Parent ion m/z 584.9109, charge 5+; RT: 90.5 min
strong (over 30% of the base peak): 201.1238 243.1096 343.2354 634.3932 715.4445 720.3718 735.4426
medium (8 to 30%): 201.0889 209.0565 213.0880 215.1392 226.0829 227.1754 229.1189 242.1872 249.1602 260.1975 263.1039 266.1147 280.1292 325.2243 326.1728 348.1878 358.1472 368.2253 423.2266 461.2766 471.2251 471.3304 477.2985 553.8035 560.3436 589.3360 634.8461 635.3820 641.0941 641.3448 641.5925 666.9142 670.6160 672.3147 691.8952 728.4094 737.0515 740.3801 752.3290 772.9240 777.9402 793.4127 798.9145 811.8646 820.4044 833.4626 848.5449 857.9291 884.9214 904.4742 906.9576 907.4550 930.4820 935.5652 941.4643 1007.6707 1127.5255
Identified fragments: {"343.2354": "y3", "471.3304": "y4", "634.3932": "y5", "735.4426": "y6", "368.2253": "y6²⁺", "935.5652": "y8", "634.8461": "y11²⁺", "772.9240": "y13²⁺", "737.0515": "y19³⁺", "243.1096": "b2", "471.2251": "b4", "325.2243": "y3-H2O", "226.0829": "b2-NH3", "348.1878": "b6-NH3²⁺", "358.1472": "int(PEM)"}
Candidates, best first:
1. NQVEIKPEMIGHYLGEFSITYKPVK | high
Mods: none; Chemical formula: C135H210N32O38S; Calculated mass: 2919.5205 Da; Precursor mass error: -0.8 ppm; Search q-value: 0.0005; Taxon: Homo sapiens; Precursor neutral mass: 2919.518 Da; Residues whose order the peaks leave open: N1-Q2, V3-E4, I5-K6, P7-H12, Y13-L14, G15-F17, S18-I19, P23-K25

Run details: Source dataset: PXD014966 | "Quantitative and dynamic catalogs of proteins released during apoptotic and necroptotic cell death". The biological source of the sample is Homo sapiens. The sample: time: 1 h; method: label-free. Proteolytic enzyme: trypsin. How were the ions fragmented? By HCD.